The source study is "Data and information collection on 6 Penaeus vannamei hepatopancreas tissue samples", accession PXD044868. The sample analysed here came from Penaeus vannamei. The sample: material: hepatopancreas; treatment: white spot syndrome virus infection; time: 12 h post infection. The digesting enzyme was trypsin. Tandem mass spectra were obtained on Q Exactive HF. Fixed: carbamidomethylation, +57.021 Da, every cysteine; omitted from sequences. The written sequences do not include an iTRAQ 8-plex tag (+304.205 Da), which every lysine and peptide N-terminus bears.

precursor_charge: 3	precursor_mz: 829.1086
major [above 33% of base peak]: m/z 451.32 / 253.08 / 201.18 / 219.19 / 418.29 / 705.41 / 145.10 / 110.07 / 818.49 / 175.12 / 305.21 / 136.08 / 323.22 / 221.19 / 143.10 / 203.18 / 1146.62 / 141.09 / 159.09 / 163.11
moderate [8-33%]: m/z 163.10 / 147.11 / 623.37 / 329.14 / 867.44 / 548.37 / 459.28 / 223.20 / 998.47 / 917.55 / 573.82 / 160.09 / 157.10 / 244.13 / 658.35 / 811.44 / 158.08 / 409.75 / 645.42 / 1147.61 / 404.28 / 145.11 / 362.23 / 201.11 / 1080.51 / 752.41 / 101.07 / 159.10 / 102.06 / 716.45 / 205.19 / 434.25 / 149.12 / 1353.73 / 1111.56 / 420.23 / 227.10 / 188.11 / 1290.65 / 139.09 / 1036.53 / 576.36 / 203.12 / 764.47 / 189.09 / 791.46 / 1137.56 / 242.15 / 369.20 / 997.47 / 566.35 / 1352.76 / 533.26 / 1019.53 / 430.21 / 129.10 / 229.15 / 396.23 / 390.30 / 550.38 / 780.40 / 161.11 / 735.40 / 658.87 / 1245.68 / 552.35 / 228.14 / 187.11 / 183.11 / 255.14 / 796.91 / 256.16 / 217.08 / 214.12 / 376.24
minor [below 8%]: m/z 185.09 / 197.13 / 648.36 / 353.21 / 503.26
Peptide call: GTIEIVNDVQLMN[Deamidated]EGDK picked at isotope +1
Confidence: 90%
PTMs: deamidation on N13 | Formula: C92[13C]14H178N26[15N]2O37S | Intensity explained: 25% | Backbone bonds with an ion: 14 of 16 | Taxon: Penaeus vannamei | Precursor neutral mass: 2484.304 Da (M+1 peak)
Fragment assignments: y(1) (451.32), y(2) (566.35), y(3) (623.37), y(4) (752.41), y(5) (867.44), y(6) (998.47), y(7) (1111.56), b(1) (362.23), b(3) (576.36), b(4) (705.41), b(5) (818.49), b(6) (917.55), b(8) (1146.62), b(9) (1245.68), a(3) (548.37), int VND (329.14), Imm-Q (101.07), Imm-E (102.06), tag ion (305.21)